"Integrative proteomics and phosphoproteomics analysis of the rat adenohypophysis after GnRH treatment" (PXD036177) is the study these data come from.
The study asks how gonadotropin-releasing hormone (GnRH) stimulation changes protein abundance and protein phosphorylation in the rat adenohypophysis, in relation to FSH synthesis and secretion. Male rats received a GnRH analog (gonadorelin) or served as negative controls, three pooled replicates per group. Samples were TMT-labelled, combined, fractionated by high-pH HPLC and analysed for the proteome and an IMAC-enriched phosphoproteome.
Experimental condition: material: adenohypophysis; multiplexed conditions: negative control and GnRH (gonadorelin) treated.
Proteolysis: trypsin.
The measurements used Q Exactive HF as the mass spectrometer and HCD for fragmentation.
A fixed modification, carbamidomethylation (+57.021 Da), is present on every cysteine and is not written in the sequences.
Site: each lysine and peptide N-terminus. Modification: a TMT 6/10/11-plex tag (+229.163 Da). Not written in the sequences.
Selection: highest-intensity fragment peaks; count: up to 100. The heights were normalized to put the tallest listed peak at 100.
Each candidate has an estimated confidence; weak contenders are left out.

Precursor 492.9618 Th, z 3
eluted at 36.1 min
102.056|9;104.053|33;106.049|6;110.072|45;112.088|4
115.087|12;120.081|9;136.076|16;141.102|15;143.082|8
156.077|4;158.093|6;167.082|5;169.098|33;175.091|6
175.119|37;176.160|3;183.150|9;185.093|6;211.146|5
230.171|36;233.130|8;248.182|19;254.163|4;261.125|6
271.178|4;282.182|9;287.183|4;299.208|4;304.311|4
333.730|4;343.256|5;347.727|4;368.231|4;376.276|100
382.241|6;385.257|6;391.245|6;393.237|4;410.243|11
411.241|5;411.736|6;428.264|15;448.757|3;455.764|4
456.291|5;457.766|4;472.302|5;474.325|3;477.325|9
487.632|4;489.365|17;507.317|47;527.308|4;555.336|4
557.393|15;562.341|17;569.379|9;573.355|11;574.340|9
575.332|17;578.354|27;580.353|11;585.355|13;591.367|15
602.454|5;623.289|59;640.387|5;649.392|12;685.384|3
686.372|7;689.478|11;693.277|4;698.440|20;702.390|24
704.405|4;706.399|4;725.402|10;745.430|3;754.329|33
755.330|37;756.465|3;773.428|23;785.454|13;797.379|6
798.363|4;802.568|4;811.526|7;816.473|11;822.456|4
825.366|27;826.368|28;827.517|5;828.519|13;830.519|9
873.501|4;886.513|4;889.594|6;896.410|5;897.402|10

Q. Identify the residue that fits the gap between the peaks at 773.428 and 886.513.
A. With a residue mass of 113.084, leucine or isoleucine (L/I) matches the gap of 113.085.

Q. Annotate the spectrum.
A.
376.276  y1 +K
477.325  y2 +T
591.367  y3 +N
472.302  b2 +EL
573.355  b3 +T
702.390  b4 +E
773.428  b5 +A
886.513  b6 +L
574.340  y3-NH3
287.183  y3-H2O++
555.336  b3-H2O
745.430  a5
102.056  imm. E
230.171  whole tag

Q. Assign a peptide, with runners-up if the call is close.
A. ELTEALNTK (confident, 98%)
Probably mixed in: YDDMAAAMK (3+), giving y2 507.317, y3 578.354, b3 623.289, y4 649.392, b4 754.329, b5 825.366, b6 896.410